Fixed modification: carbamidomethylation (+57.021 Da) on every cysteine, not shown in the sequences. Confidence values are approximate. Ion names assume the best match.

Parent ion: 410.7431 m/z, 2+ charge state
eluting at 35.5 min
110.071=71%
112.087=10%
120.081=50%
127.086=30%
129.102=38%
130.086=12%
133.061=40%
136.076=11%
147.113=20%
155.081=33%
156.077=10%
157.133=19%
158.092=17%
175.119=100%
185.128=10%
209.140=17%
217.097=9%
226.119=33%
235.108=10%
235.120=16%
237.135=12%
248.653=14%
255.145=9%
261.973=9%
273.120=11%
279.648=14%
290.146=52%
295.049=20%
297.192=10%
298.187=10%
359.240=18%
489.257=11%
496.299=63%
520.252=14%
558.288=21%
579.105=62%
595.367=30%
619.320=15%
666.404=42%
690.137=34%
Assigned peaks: {"H immonium": 110.071, "R-NH3 immonium": 112.087, "a2": 127.086, "b2": 155.081, "AL-CO internal": 157.133, "y1-NH3": 158.092, "y1": 175.119, "AL internal": 185.128, "VH-CO internal": 209.140, "b3": 226.119, "VH internal": 237.135, "y4²⁺": 248.653, "y5²⁺": 298.187, "y3": 359.240, "y4": 496.299, "y5": 595.367, "y6": 666.404}
First choice: GPAVHALR (prob. 98%)
Modifications: none
Elemental formula: C36H61N13O9
Mass error: +0.2 ppm
Backbone bonds with an ion: 5 of 7
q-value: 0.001
Source protein: tRNA uridine 5-carboxymethylaminomethyl modification enzyme MnmG (mnmG, A0A857DPC1)
Protein's organism: Dehalobacter restrictus
Order taken from the database: G1-P2, A6-L7

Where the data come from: The digestion used trypsin. Instrument used: Orbitrap Exploris 480. Fragmentation used: HCD.